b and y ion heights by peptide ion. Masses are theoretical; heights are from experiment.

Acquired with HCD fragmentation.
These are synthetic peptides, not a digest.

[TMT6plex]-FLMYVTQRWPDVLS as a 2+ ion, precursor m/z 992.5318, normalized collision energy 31
- [219.134] 1 "y2"
- [377.239] 29 "b1"
- [490.323] 25 "b2"
- [530.282] 9 "y5"
- [621.363] 23 "b3"
- [634.855] 17 "b8^2"
- [716.361] 6 "y6"
- [727.894] 15 "b9^2"
- [776.421] 2 "b10^2"
- [784.427] 16 "b4"
- [833.934] 100 "b11^2"
- [872.462] 4 "y7"
- [883.469] 47 "b12^2"
- [940.010] 45 "b13^2"
- [1000.521] 3 "y8"
- [1101.569] 10 "y9"
- [1200.637] 7 "y10"
- [1268.702] 4 "b8"
- [1363.700] 7 "y11"
- [1494.741] 6 "y12"
- [1607.825] 5 "y13"

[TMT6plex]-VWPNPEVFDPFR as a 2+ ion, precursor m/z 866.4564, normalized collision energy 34
- [175.119] 9 "y1"
- [329.239] 37 "b1"
- [419.240] 100 "y3"
- [515.318] 30 "b2"
- [534.267] 1 "y4"
- [681.336] 1 "y5"
- [702.341] 3 "y11^2"
- [726.414] 9 "b4"
- [780.404] 4 "y6"
- [952.509] 4 "b6"
- [1006.499] 5 "y8"
- [1051.577] 3 "b7"
- [1120.542] 2 "y9"
- [1198.646] 1 "b8"
- [1217.595] 23 "y10"
- [1313.673] 21 "b9"
- [1403.674] 10 "y11"

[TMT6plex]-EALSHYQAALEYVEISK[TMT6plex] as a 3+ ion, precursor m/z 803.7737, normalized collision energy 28
- [376.276] 23 "y1"
- [384.216] 12 "b5^2"
- [463.308] 49 "y2"
- [465.748] 11 "b6^2"
- [529.777] 40 "b7^2"
- [543.334] 2 "b3"
- [565.296] 58 "b8^2"
- [576.392] 30 "y3"
- [600.814] 88 "b9^2"
- [630.366] 5 "b4"
- [657.356] 42 "b10^2"
- [705.434] 56 "y4"
- [721.878] 100 "b11^2"
- [767.425] 23 "b5"
- [852.943] 32 "b13^2"
- [917.465] 35 "b14^2"
- [930.488] 7 "b6"
- [967.566] 32 "y6"
- [974.007] 9 "b15^2"
- [1017.523] 5 "b16^2"
- [1058.547] 2 "b7"
- [1096.609] 23 "y7"
- [1129.584] 2 "b8"
- [1209.693] 12 "y8"
- [1280.730] 4 "y9"
- [1351.767] 5 "y10"

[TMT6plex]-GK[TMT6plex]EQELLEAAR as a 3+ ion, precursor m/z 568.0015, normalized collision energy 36
- [175.119] 47 "y1"
- [246.156] 1 "y2"
- [287.192] 3 "b1"
- [317.193] 35 "y3"
- [322.728] 4 "b2^2"
- [387.250] 24 "b3^2"
- [446.236] 7 "y4"
- [451.279] 14 "b4^2"
- [515.800] 73 "b5^2"
- [559.320] 12 "y5"
- [572.342] 82 "b6^2"
- [628.884] 58 "b7^2"
- [672.404] 18 "y6"
- [693.406] 100 "b8^2"
- [708.406] 6 "y10^2"
- [728.924] 46 "b9^2"
- [764.443] 30 "b10^2"
- [801.446] 11 "y7"
- [929.505] 9 "y8"
- [1030.593] 1 "b5"
- [1058.548] 6 "y9"

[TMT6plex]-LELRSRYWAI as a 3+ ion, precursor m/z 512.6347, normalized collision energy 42
- [132.102] 35 "y1"
- [203.139] 14 "y2"
- [343.254] 41 "b1"
- [371.245] 9 "b4^2"
- [414.761] 4 "b5^2"
- [472.297] 100 "b2"
- [476.262] 56 "y7^2"
- [492.811] 7 "b6^2"
- [532.804] 49 "y8^2"
- [574.343] 4 "b7^2"
- [585.381] 7 "b3"
- [597.325] 11 "y9^2"
- [795.415] 10 "y6"

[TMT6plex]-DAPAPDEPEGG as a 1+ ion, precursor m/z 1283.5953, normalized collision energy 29
- [345.197] 24 "b1"
- [359.156] 16 "y4"
- [416.234] 42 "b2"
- [488.199] 3 "y5"
- [513.287] 13 "b3"
- [584.324] 100 "b4"
- [681.377] 3 "b5"
- [700.278] 34 "y7"
- [771.316] 3 "y8"
- [796.404] 100 "b6"
- [868.368] 48 "y9"
- [925.446] 91 "b7"
- [939.405] 22 "y10"
- [1151.542] 22 "b9"
- [1208.563] 6 "b10"